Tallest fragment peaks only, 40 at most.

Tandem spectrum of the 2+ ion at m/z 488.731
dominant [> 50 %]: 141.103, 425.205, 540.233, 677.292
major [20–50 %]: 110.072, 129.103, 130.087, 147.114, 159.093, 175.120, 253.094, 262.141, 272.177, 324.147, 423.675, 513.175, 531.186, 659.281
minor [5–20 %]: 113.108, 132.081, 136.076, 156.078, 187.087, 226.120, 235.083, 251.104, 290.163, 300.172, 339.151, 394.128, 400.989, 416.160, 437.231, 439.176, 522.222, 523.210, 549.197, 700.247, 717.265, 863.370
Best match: IWHN(+0.98)YDK
Probability correct: 0.99
Chemical formula: C46H61N11O13
Theoretical neutral mass: 975.4450 Da
Cleavages seen: 6 of 6
Species: Homo sapiens
Observed mass: 975.447 Da
Order not fixed by the main ion series: none
Interpreted peaks: 110.072 [Imm-H] | 129.103 [y1-H2O] | 130.087 [y1-NH3] | 136.076 [Imm-Y] | 147.114 [y1] | 159.093 [Imm-W] | 253.094 [internal HN(+0.98)] | 262.141 [y2] | 272.177 [a2] | 300.172 [b2] | 324.147 [internal WH] | 339.151 [y5²⁺] | 394.128 [internal N(+0.98)YD] | 416.160 [internal HN(+0.98)Y] | 423.675 [y6-NH3²⁺] | 425.205 [y3] | 437.231 [b3] | 439.176 [internal WHN(+0.98)] | 522.222 [y4-H2O] | 523.210 [y4-NH3] | 531.186 [internal HN(+0.98)YD] | 540.233 [y4] | 659.281 [y5-H2O] | 677.292 [y5] | 863.370 [y6]

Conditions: This one is from Homo sapiens. Fragmented using HCD.